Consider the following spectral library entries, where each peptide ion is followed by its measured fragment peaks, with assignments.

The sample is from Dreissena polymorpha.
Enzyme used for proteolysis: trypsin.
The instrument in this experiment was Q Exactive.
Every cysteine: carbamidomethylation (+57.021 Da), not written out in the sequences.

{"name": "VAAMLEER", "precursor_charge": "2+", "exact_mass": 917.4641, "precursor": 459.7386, "peak_list": [
  {"mz": 70.066, "intensity": 46},
  {"mz": 72.081, "intensity": 73, "ann": "imm V"},
  {"mz": 74.061, "intensity": 7},
  {"mz": 84.045, "intensity": 12, "ann": "imm E-H2O"},
  {"mz": 84.081, "intensity": 25},
  {"mz": 86.097, "intensity": 100, "ann": "imm L/I"},
  {"mz": 87.056, "intensity": 11},
  {"mz": 104.053, "intensity": 9, "ann": "imm M"},
  {"mz": 110.071, "intensity": 14},
  {"mz": 115.087, "intensity": 14},
  {"mz": 120.081, "intensity": 21},
  {"mz": 129.066, "intensity": 6},
  {"mz": 129.102, "intensity": 34},
  {"mz": 130.064, "intensity": 8},
  {"mz": 130.086, "intensity": 8},
  {"mz": 136.076, "intensity": 19},
  {"mz": 141.102, "intensity": 8},
  {"mz": 142.122, "intensity": 11},
  {"mz": 143.118, "intensity": 38, "ann": "a2"},
  {"mz": 147.113, "intensity": 11},
  {"mz": 171.113, "intensity": 28, "ann": "b2"},
  {"mz": 173.128, "intensity": 7},
  {"mz": 175.119, "intensity": 32, "ann": "y1"},
  {"mz": 185.092, "intensity": 6},
  {"mz": 187.144, "intensity": 20},
  {"mz": 197.128, "intensity": 10},
  {"mz": 215.139, "intensity": 9},
  {"mz": 242.149, "intensity": 9, "ann": "b3"},
  {"mz": 274.187, "intensity": 40},
  {"mz": 304.162, "intensity": 11, "ann": "y2"},
  {"mz": 361.198, "intensity": 12},
  {"mz": 410.674, "intensity": 12},
  {"mz": 476.246, "intensity": 9},
  {"mz": 546.287, "intensity": 14, "ann": "y4"},
  {"mz": 589.328, "intensity": 7},
  {"mz": 677.328, "intensity": 12, "ann": "y5"},
  {"mz": 703.374, "intensity": 16},
  {"mz": 723.290, "intensity": 13},
  {"mz": 748.365, "intensity": 26, "ann": "y6"},
  {"mz": 819.397, "intensity": 9, "ann": "y7"}
]}
Estimated probability: 0.99

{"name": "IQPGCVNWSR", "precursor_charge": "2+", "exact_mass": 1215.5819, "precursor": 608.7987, "peak_list": [
  {"mz": 84.045, "intensity": 2, "ann": "imm Q-NH3"},
  {"mz": 84.081, "intensity": 3},
  {"mz": 86.097, "intensity": 71, "ann": "imm L/I"},
  {"mz": 110.071, "intensity": 1},
  {"mz": 127.086, "intensity": 3, "ann": "int PG-CO"},
  {"mz": 129.102, "intensity": 5},
  {"mz": 131.118, "intensity": 26},
  {"mz": 133.043, "intensity": 2, "ann": "imm C(cam)"},
  {"mz": 155.081, "intensity": 5, "ann": "int PG"},
  {"mz": 166.086, "intensity": 1},
  {"mz": 171.113, "intensity": 1},
  {"mz": 175.119, "intensity": 5, "ann": "y1"},
  {"mz": 208.096, "intensity": 6},
  {"mz": 213.911, "intensity": 2},
  {"mz": 213.934, "intensity": 2},
  {"mz": 214.154, "intensity": 2, "ann": "a2"},
  {"mz": 225.124, "intensity": 12, "ann": "b2-NH3"},
  {"mz": 242.150, "intensity": 20, "ann": "b2"},
  {"mz": 262.150, "intensity": 5, "ann": "y2"},
  {"mz": 287.116, "intensity": 1},
  {"mz": 315.113, "intensity": 9, "ann": "int PGC"},
  {"mz": 323.170, "intensity": 2},
  {"mz": 333.513, "intensity": 1},
  {"mz": 414.178, "intensity": 1, "ann": "int PGCV"},
  {"mz": 431.199, "intensity": 1, "ann": "y3-NH3"},
  {"mz": 448.230, "intensity": 4, "ann": "y3"},
  {"mz": 477.214, "intensity": 1},
  {"mz": 488.227, "intensity": 24, "ann": "y8 2+"},
  {"mz": 528.220, "intensity": 1, "ann": "int PGCVN"},
  {"mz": 543.246, "intensity": 6, "ann": "y9-H2O 2+"},
  {"mz": 562.273, "intensity": 10, "ann": "y4"},
  {"mz": 661.339, "intensity": 9, "ann": "y5"},
  {"mz": 714.308, "intensity": 1},
  {"mz": 821.365, "intensity": 7, "ann": "y6"},
  {"mz": 822.380, "intensity": 1},
  {"mz": 831.437, "intensity": 1},
  {"mz": 878.395, "intensity": 22, "ann": "y7"},
  {"mz": 957.432, "intensity": 2, "ann": "y8-H2O"},
  {"mz": 958.413, "intensity": 6, "ann": "y8-NH3"},
  {"mz": 975.447, "intensity": 100, "ann": "y8"}
]}
Estimated probability: 0.99

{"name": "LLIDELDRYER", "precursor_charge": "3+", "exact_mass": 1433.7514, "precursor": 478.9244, "peak_list": [
  {"mz": 112.087, "intensity": 5, "ann": "imm R-NH3"},
  {"mz": 120.081, "intensity": 6},
  {"mz": 136.076, "intensity": 4, "ann": "imm Y"},
  {"mz": 142.122, "intensity": 2},
  {"mz": 147.113, "intensity": 4},
  {"mz": 158.093, "intensity": 5, "ann": "y1-NH3"},
  {"mz": 175.119, "intensity": 36, "ann": "y1"},
  {"mz": 183.112, "intensity": 4},
  {"mz": 187.144, "intensity": 9},
  {"mz": 199.180, "intensity": 76, "ann": "a2"},
  {"mz": 200.139, "intensity": 4},
  {"mz": 201.123, "intensity": 7, "ann": "int ID-CO"},
  {"mz": 213.193, "intensity": 4},
  {"mz": 215.139, "intensity": 8},
  {"mz": 217.082, "intensity": 5, "ann": "int DE-CO"},
  {"mz": 227.175, "intensity": 22, "ann": "b2"},
  {"mz": 229.118, "intensity": 10, "ann": "int ID"},
  {"mz": 245.076, "intensity": 6, "ann": "int DE"},
  {"mz": 304.160, "intensity": 4, "ann": "y2"},
  {"mz": 312.166, "intensity": 41, "ann": "y4 2+"},
  {"mz": 358.162, "intensity": 4, "ann": "int IDE"},
  {"mz": 426.222, "intensity": 14, "ann": "y6 2+"},
  {"mz": 452.215, "intensity": 4},
  {"mz": 467.225, "intensity": 9, "ann": "y3"},
  {"mz": 481.739, "intensity": 9, "ann": "y7-H2O 2+"},
  {"mz": 490.743, "intensity": 54, "ann": "y7 2+"},
  {"mz": 539.742, "intensity": 5, "ann": "y8-NH3 2+"},
  {"mz": 548.257, "intensity": 35, "ann": "y8 2+"},
  {"mz": 604.798, "intensity": 100, "ann": "y9 2+"},
  {"mz": 661.340, "intensity": 37, "ann": "y10 2+"},
  {"mz": 662.361, "intensity": 5},
  {"mz": 721.327, "intensity": 14, "ann": "y5-NH3"},
  {"mz": 731.433, "intensity": 6},
  {"mz": 834.413, "intensity": 9, "ann": "y6-NH3"},
  {"mz": 963.453, "intensity": 6, "ann": "y7-NH3"},
  {"mz": 1006.482, "intensity": 4},
  {"mz": 1034.473, "intensity": 7},
  {"mz": 1035.475, "intensity": 9},
  {"mz": 1052.498, "intensity": 4},
  {"mz": 1078.482, "intensity": 16, "ann": "y8-NH3"}
]}
Estimated probability: 0.99

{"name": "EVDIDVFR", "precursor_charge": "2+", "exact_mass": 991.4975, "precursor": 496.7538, "peak_list": [
  {"mz": 70.066, "intensity": 19},
  {"mz": 72.081, "intensity": 23, "ann": "imm V"},
  {"mz": 84.081, "intensity": 13},
  {"mz": 86.097, "intensity": 100, "ann": "imm L/I"},
  {"mz": 88.040, "intensity": 12, "ann": "imm D"},
  {"mz": 102.055, "intensity": 8, "ann": "a1"},
  {"mz": 104.053, "intensity": 7},
  {"mz": 110.072, "intensity": 11},
  {"mz": 120.081, "intensity": 35, "ann": "imm F"},
  {"mz": 129.102, "intensity": 18},
  {"mz": 130.065, "intensity": 11},
  {"mz": 132.081, "intensity": 10},
  {"mz": 136.076, "intensity": 18},
  {"mz": 147.113, "intensity": 14},
  {"mz": 159.092, "intensity": 27},
  {"mz": 170.060, "intensity": 19},
  {"mz": 175.119, "intensity": 26, "ann": "y1"},
  {"mz": 183.113, "intensity": 48},
  {"mz": 200.143, "intensity": 10},
  {"mz": 201.123, "intensity": 92, "ann": "a2"},
  {"mz": 211.108, "intensity": 22, "ann": "b2-H2O"},
  {"mz": 213.422, "intensity": 7},
  {"mz": 223.107, "intensity": 12},
  {"mz": 226.155, "intensity": 9},
  {"mz": 229.119, "intensity": 12, "ann": "b2"},
  {"mz": 234.123, "intensity": 12},
  {"mz": 244.165, "intensity": 39},
  {"mz": 251.101, "intensity": 11},
  {"mz": 255.149, "intensity": 19},
  {"mz": 272.176, "intensity": 21},
  {"mz": 305.160, "intensity": 13, "ann": "y2-NH3"},
  {"mz": 322.187, "intensity": 18, "ann": "y2"},
  {"mz": 326.134, "intensity": 11, "ann": "b3-H2O"},
  {"mz": 344.146, "intensity": 14, "ann": "b3"},
  {"mz": 421.257, "intensity": 37, "ann": "y3"},
  {"mz": 536.283, "intensity": 69, "ann": "y4"},
  {"mz": 617.335, "intensity": 7},
  {"mz": 649.366, "intensity": 21, "ann": "y5"},
  {"mz": 692.360, "intensity": 8},
  {"mz": 764.393, "intensity": 51, "ann": "y6"}
]}
Estimated probability: 0.99